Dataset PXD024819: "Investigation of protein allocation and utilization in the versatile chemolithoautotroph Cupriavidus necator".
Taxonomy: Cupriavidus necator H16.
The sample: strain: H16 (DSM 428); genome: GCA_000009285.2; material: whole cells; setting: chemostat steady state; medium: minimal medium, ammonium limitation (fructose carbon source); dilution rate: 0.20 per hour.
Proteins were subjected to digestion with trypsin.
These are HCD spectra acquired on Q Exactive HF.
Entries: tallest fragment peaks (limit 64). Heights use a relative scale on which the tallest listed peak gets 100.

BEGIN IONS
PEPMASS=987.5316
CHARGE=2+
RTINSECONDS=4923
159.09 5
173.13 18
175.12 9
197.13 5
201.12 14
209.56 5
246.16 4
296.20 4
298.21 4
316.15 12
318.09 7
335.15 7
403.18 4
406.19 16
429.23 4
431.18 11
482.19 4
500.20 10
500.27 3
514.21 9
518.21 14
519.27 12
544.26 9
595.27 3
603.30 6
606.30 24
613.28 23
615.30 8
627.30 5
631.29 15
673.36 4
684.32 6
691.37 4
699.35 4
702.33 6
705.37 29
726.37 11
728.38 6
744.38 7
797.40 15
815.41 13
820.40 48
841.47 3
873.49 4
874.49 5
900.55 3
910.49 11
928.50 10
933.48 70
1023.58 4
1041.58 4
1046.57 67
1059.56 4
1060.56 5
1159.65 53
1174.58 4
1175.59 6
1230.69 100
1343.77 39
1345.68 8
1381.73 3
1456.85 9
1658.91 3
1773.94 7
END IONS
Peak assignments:
| m/z | ion |
|---|---|
| 173.13 | a2 |
| 175.12 | y1 |
| 201.12 | b2 |
| 298.21 | internal LIA |
| 316.15 | b3 |
| 318.09 | internal DSD |
| 335.15 | y2 |
| 403.18 | b4 |
| 406.19 | y3 |
| 429.23 | internal SDLI |
| 431.18 | internal DSDL |
| 500.20 | b5-H2O |
| 518.21 | b5 |
| 519.27 | y4 |
| 603.30 | a6 |
| 606.30 | y5 |
| 613.28 | b6-H2O |
| 631.29 | b6 |
| 705.37 | y6 |
| 726.37 | b7-H2O |
| 744.38 | b7 |
| 797.40 | b8-H2O |
| 815.41 | b8 |
| 820.40 | y7 |
| 910.49 | b9-H2O |
| 928.50 | b9 |
| 933.48 | y8 |
| 1023.58 | b10-H2O |
| 1041.58 | b10 |
| 1046.57 | y9 |
| 1159.65 | y10 |
| 1230.69 | y11 |
| 1343.77 | y12 |
| 1456.85 | y13 |
| 1658.91 | y15 |
| 1773.94 | y16 |
Top candidate: TVDSDLIALLLDVSIAC[Carbamidomethyl]R
Confidence in the match: 0.99
Elemental formula: C85H148N22O29S | Theoretical neutral mass: 1973.0503 Da | Precursor error: -0.9 ppm | Protein match: fructose-bisphosphatase (PHG027, Q7WXT9) | Species: Cupriavidus necator | Neutral mass: 1973.049 Da | Stretches of unproven order: T1-V2